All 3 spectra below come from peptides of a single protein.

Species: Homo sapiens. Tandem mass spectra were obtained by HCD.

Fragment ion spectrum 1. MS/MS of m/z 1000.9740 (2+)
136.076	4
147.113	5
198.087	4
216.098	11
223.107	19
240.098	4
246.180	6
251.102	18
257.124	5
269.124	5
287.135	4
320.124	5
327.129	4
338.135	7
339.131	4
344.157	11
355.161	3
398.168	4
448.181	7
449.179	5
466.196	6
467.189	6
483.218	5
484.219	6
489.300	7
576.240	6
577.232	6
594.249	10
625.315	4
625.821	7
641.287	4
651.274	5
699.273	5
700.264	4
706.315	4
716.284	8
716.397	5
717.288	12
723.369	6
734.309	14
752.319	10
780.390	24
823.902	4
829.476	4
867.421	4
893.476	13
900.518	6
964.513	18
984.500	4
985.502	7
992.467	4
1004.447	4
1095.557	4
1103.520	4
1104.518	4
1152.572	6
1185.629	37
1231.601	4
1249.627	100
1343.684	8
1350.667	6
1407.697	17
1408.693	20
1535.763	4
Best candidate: SYSQQGTPGMALGSM(ox)GSVVK
Confidence in the match: very high, 99%
Fragment ions: 136.076: imm Y | 147.113: y1+ | 198.087: internal SQ-H2O | 216.098: internal SQ | 223.107: a2+ | 246.180: y2+ | 251.102: b2+ | 257.124: internal QQ | 269.124: internal QGT-H2O | 287.135: internal QGT | 320.124: b3-H2O+ | 338.135: b3+ | 344.157: internal SQQ | 448.181: b4-H2O+ | 466.196: b4+ | 489.300: y5+ | 576.240: b5-H2O+ | 577.232: b5-NH3+ | 594.249: b5+ | 625.315: y13++ | 651.274: b6+ | 716.397: y8-CH4SO+ | 723.369: y7+ | 734.309: b7-H2O+ | 752.319: b7+ | 780.390: y8+ | 823.902: y17-NH3++ | 829.476: y9-CH4SO+ | 867.421: y18-NH3++ | 893.476: y9+ | 900.518: y10-CH4SO+ | 964.513: y10+ | 992.467: precursor-NH3++ | 1095.557: y11+ | 1152.572: y12+ | 1185.629: y13-CH4SO+ | 1231.601: y13-H2O+ | 1249.627: y13+ | 1350.667: y14+ | 1407.697: y15+ | 1408.693: y15+ 13C | 1535.763: y16+

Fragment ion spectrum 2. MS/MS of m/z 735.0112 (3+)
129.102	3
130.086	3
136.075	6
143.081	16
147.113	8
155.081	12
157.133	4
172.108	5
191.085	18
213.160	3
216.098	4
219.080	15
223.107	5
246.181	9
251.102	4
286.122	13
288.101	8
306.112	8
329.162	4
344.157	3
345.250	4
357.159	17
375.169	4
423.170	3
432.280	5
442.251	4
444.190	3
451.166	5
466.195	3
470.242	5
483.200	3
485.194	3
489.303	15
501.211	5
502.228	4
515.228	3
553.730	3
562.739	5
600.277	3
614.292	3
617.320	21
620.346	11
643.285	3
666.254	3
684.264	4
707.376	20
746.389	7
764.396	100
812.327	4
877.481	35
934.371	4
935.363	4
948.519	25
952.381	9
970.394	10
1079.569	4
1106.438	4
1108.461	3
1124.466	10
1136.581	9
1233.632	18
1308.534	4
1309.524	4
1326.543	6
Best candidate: SMSYSQQGTPGMALGSMGSVVK
Confidence in the match: very high, 99%
Fragment ions: 129.102: y1-H2O+ | 130.086: y1-NH3+ | 136.075: imm Y | 147.113: y1+ | 155.081: internal PG | 191.085: a2+ | 216.098: internal SQ | 219.080: b2+ | 223.107: internal SY-CO | 246.181: y2+ | 251.102: internal SY | 286.122: internal PGM | 288.101: b3-H2O+ | 306.112: b3+ | 344.157: internal SQQ | 345.250: y3+ | 357.159: internal PGMA | 375.169: internal MGSV | 432.280: y4+ | 451.166: b4-H2O+ | 466.195: internal SYSQ | 470.242: internal PGMAL | 489.303: y5+ | 617.320: y13++ | 620.346: y6+ | 666.254: b6-H2O+ | 684.264: b6+ | 707.376: y7+ | 746.389: y8-H2O+ | 764.396: y8+ | 812.327: b7+ | 877.481: y9+ | 948.519: y10+ | 952.381: b9-H2O+ | 970.394: b9+ | 1124.466: b11+ | 1136.581: y12+ | 1233.632: y13+ | 1308.534: b13-H2O+ | 1309.524: b13-NH3+ | 1326.543: b13+

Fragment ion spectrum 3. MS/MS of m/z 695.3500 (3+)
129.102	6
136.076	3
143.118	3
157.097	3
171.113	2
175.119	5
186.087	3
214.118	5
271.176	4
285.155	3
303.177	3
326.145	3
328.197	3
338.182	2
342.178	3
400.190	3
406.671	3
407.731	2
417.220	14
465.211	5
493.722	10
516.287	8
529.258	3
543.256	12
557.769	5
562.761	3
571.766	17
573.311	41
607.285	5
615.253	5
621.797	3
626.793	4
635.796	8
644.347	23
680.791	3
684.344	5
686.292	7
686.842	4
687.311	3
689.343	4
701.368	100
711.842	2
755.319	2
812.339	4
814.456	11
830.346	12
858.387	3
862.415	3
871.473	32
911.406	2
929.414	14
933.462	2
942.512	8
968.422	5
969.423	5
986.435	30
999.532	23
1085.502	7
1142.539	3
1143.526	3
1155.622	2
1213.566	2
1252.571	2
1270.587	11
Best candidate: APGGNSMASGVGVGAGLGAGVNQR
Confidence in the match: very high, 98%
Fragment ions: 129.102: internal GV-CO | 143.118: internal GL-CO | 157.097: internal GV | 171.113: internal GL | 175.119: y1+ | 186.087: internal GAG | 214.118: internal VN | 285.155: internal GVGA | 303.177: y2+ | 326.145: internal PGGN | 342.178: internal VNQ | 400.190: y3-NH3+ | 407.731: y8++ | 417.220: y3+ | 516.287: y4+ | 573.311: y5+ | 615.253: b7+ | 644.347: y6+ | 684.344: y7-NH3+ | 686.292: b8+ | 689.343: precursor-H2O+++ | 701.368: y7+ | 755.319: b9-H2O+ | 812.339: b10-H2O+ | 814.456: y8+ | 830.346: b10+ | 871.473: y9+ | 911.406: b11-H2O+ | 929.414: b11+ | 942.512: y10+ | 968.422: b12-H2O+ | 969.423: b12-H2O+ 13C | 986.435: b12+ | 999.532: y11+ | 1085.502: b13+ | 1155.622: y13+ | 1213.566: b15+ | 1252.571: b16-H2O+ | 1270.587: b16+

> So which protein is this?
Transcription factor SOX-2 (SOX2, P48431).

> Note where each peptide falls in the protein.
APGGNSMASGVGVGAGLGAGVNQR (133-156), SMSYSQQGTPGMALGSMGSVVK (224-245), SYSQQGTPGMALGSMGSVVK (226-245).

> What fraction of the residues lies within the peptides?
They cover 46 of 317 residues (15%).